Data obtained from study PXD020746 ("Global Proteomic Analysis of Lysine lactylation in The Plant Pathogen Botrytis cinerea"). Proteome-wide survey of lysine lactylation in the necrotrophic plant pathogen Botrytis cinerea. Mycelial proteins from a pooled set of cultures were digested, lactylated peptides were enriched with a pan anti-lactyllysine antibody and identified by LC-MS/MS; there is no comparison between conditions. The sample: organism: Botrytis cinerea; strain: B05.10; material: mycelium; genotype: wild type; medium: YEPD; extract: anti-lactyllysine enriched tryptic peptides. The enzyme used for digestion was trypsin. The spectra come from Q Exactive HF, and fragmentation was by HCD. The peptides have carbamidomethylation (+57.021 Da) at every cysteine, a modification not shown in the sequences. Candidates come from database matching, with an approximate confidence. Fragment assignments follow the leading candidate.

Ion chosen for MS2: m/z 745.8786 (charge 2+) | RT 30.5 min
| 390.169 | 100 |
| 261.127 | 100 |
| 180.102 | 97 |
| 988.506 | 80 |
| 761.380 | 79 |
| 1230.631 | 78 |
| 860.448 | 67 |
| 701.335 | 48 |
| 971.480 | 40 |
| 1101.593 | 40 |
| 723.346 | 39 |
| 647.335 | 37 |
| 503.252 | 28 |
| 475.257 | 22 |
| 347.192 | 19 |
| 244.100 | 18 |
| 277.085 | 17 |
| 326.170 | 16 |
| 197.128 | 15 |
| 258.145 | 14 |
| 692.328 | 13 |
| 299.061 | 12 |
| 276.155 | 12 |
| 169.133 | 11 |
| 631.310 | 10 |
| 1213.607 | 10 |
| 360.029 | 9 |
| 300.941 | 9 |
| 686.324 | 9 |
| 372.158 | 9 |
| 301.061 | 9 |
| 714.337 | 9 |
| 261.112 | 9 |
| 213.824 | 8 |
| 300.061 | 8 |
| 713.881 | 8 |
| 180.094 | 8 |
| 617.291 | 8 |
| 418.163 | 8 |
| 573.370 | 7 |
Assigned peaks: [(276.155, "y2"), (347.192, "y3"), (647.335, "y7"), (761.380, "y8"), (860.448, "y9"), (988.506, "y10"), (1101.593, "y11"), (1230.631, "y12"), (261.127, "b2"), (390.169, "b3"), (503.252, "b4"), (631.310, "b5"), (258.145, "y2-18"), (971.480, "y10-17"), (1213.607, "y12-17"), (197.128, "b2-64"), (326.170, "b3-64"), (372.158, "b3-18"), (475.257, "a4"), (713.881, "parent-64^2"), (277.085, "int M(+15.99)E")]
Peptide: LM(+15.99)EIQVNGGSVAEK
Confidence in the match: 0.99
Lower-ranked matches: n/a
Mods: oxidation on M2
Elemental formula: C62H107N17O23S
Error: -1.3 ppm
Explained intensity: 70%
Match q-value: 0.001